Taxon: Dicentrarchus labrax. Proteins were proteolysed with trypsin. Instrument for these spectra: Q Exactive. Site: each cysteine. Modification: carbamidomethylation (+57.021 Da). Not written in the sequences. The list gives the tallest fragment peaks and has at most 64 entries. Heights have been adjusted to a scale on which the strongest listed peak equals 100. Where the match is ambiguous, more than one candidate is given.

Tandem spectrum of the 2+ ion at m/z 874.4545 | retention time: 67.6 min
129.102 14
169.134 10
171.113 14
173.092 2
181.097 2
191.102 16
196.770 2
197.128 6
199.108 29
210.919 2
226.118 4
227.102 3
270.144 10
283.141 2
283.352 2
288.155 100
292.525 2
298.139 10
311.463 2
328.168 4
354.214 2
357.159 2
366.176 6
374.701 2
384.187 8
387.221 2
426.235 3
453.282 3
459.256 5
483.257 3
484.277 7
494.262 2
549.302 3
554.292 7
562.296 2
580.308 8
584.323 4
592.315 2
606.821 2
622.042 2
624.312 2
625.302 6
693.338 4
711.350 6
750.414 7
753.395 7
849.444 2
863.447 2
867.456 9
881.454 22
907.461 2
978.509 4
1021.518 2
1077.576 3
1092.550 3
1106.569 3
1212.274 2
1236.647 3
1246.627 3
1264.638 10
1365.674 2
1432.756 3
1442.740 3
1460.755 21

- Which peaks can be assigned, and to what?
  169.13 = int(PV-CO), 171.11 = int(TP-CO), 173.09 = y2-H2O, 181.10 = int(TP-H2O), 191.10 = y2, 197.13 = int(PV), 199.11 = int(TP), 226.12 = int(PQ), 227.10 = int(PE), 270.14 = y3-H2O, 283.14 = int(PQG), 288.16 = y3, 298.14 = int(PEA), 328.17 = int(PVM), 354.21 = b4, 357.16 = int(MPQ), 384.19 = int(PQGT), 387.22 = y4, 426.24 = int(AKPE), 483.26 = b5, 484.28 = y5, 494.26 = int(PEAPV), 554.29 = b6, 580.31 = int(PQGTPV), 624.31 = b13-NH3^2, 625.30 = int(PEAPVM), 750.41 = b8, 849.44 = y9-H2O, 863.45 = b9-H2O, 867.46 = y9, 881.45 = b9, 978.51 = b10, 1106.57 = b11, 1236.65 = a13, 1246.63 = b13-H2O, 1264.64 = b13, 1432.76 = a15, 1442.74 = b15-H2O, 1460.76 = b15

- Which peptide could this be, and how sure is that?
  1) GAKPEAPVMPQGTPVPTA [99%]

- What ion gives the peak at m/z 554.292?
  The annotation at m/z 554.292 is b6, which stands for the first 6 residues (GAKPEA), charge 1+.

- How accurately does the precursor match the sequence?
  The calculated m/z is 874.4560, so the error is -1.7 ppm.

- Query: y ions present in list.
  y2, y3, y4, y5 and y9.

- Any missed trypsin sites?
  Count: 0.